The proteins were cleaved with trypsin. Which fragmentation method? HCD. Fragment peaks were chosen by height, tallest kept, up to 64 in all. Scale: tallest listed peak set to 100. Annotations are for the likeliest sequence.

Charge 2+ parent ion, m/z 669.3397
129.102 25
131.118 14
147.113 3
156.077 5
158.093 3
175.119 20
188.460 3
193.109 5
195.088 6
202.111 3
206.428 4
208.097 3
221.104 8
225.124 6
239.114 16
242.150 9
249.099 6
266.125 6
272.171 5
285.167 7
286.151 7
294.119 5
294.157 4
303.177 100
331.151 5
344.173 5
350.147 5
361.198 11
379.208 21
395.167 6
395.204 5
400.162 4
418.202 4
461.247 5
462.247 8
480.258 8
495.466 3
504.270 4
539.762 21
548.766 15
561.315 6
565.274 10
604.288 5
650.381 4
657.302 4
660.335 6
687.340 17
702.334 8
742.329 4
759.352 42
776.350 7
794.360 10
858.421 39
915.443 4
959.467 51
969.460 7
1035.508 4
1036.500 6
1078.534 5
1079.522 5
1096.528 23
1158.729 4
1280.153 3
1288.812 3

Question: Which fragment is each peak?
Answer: 175.119 -> y1 +R; 303.177 -> y2 +Q; 418.202 -> y3 +D; 565.274 -> y4 +F; 702.334 -> y5 +H; 759.352 -> y6 +G; 858.421 -> y7 +V; 959.467 -> y8 +T; 1096.528 -> y9 +H; 548.766 -> y9(2+); 242.150 -> b2 +LQ; 379.208 -> b3 +H; 480.258 -> b4 +T; 1035.508 -> b9; 158.093 -> y1-NH3; 285.167 -> y2-H2O; 286.151 -> y2-NH3; 742.329 -> y6-NH3; 539.762 -> y9-H2O(2+); 604.288 -> y10-NH3(2+); 225.124 -> b2-NH3; 361.198 -> b3-H2O; 462.247 -> b4-H2O; 561.315 -> b5-H2O; 660.335 -> p-H2O(2+); 195.088 -> int GH; 221.104 -> int HT-H2O; 239.114 -> int HT; 266.125 -> int QH; 294.157 -> int VGH; 395.204 -> int HTVG; 400.162 -> int HFD

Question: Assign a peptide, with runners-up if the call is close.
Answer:
1. LQHTVGHFDQR, probability 99%